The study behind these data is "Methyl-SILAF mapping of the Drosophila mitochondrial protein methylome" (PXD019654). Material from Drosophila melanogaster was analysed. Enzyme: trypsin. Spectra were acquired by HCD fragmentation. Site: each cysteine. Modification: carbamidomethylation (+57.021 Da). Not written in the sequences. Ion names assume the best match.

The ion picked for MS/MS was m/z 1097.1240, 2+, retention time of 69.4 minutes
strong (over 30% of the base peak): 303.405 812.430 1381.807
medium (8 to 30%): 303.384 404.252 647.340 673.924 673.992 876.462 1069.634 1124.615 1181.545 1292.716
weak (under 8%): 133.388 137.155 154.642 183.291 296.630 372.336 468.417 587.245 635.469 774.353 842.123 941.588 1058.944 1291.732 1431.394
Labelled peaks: {"812.430": "b8", "1381.807": "y13", "647.340": "y6", "404.252": "y3", "1069.634": "y10", "1124.615": "b11"}
Candidate sequences:
  LRGATPTDPSKPVLLAGDKEK, probability 0.60
Measured neutral mass: 2192.233 Da